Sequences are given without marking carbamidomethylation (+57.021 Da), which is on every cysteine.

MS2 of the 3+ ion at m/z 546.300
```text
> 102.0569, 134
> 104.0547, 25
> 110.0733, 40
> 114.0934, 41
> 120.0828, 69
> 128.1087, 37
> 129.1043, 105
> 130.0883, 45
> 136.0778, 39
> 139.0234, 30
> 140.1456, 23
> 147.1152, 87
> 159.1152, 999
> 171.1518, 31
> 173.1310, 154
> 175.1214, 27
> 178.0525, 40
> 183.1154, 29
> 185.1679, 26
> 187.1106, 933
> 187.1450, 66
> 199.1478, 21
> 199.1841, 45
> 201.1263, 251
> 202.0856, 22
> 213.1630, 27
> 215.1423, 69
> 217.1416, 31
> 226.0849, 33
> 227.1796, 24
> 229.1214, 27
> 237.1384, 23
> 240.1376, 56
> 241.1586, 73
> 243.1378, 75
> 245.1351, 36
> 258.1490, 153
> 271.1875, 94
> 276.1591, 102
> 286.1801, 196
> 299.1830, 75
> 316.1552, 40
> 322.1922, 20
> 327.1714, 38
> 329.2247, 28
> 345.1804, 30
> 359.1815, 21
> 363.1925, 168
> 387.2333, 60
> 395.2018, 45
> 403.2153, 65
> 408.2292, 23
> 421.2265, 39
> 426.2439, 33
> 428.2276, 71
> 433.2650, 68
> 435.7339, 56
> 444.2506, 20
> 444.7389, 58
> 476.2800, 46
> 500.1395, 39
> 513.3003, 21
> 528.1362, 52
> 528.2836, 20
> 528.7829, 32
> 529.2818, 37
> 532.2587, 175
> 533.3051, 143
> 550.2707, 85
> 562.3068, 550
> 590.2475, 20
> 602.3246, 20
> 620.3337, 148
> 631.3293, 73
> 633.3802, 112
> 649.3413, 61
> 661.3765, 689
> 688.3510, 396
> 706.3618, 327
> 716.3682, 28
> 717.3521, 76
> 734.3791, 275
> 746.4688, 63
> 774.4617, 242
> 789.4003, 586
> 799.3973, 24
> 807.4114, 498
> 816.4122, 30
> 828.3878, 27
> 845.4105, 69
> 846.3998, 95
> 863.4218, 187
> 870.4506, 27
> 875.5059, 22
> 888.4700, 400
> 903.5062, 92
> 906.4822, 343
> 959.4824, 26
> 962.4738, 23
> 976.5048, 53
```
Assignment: RLYEVLENSGLSEK
Match probability: 0.99
Formula: C71H117N19O25; Calculated mass: 1635.8468 Da; Matched intensity: 34%; Organism: Brochothrix thermosphacta
Interpreted peaks:
mz,ion
661.3765,b5
562.3068,b4
734.3791,y7
774.4617,b6
863.4218,y8
363.1925,y3
258.1490,y2-H2O
620.3337,y6
533.3051,y5
102.0569,immonium E
633.3802,a5
129.1043,y1-H2O
276.1591,y2
846.3998,y8-NH3
903.5062,b7
147.1152,y1
717.3521,y7-NH3
845.4105,y8-H2O
433.2650,b3
746.4688,a6
976.5048,y9
476.2800,y4
130.0883,y1-NH3
136.0778,immonium Y
529.2818,y10-H2O^2
345.1804,y3-H2O
716.3682,y7-H2O
959.4824,y9-NH3
875.5059,a7
359.1815,y7-NH3^2
602.3246,y6-H2O

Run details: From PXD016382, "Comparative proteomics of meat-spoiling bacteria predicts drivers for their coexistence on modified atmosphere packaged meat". Conditions of this sample: material: bacterial cells; medium: meat simulation medium; time: exponential growth phase. Protease used: trypsin. Peptides were fragmented with HCD and the spectra were recorded on Q Exactive HF-X.